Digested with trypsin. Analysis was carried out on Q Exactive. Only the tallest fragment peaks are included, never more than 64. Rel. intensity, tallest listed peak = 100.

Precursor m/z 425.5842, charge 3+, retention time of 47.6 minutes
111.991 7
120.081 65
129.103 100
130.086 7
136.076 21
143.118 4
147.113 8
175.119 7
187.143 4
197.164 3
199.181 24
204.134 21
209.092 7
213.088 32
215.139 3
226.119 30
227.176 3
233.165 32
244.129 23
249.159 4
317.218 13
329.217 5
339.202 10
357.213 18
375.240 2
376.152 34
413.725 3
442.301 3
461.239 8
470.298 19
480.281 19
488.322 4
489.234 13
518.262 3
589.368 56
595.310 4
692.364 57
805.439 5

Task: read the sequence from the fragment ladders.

The precursor m/z of 425.5842 at charge 3+ translates to a neutral mass of 1273.731 Da.

y ions read from the C-terminal end; the starting point is water plus a proton (19.018):
y1 147.113: +128.095 = K
y2 204.134: +57.021 = G
y3 317.218: +113.084 = L/I
y4 480.281: +163.063 = Y
y5 595.310: +115.029 = D
y6 692.364: +97.054 = P
y7 805.439: +113.075 = L/I
Between the last y ion and the whole peptide (MH+): 469.30 = an unresolved gap

The b ions, taken from the N-terminus, build up from a proton (1.007):
b2 227.176: +226.169 = possibly L/I + L/I
b4 470.298: +243.122 = a gap consistent with D + K, or R + S

Putting the steps together: (226.169 Da)(243.122 Da)LPDYLGK. This is not a full sequence. Leu and Ile weigh the same, so both are written L.

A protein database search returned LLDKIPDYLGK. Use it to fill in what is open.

Gap 226.169 -> LL (226.168)
Gap 243.122 -> DK (243.122)
Whole peptide: calculated 1273.728 Da, measured 1273.731.

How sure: 99%
Assigned peaks: y1-H2O = 129.103, y6 = 692.364, internal-PDY = 376.152, a2 = 199.181, y2 = 204.134, immonium Y = 136.076, y4 = 480.281, b4 = 470.298, internal-LDK = 357.213, y3 = 317.218, internal-IPDY = 489.234, y1 = 147.113, y1-NH3 = 130.086, y7 = 805.439, y5 = 595.310, a4 = 442.301, b2 = 227.176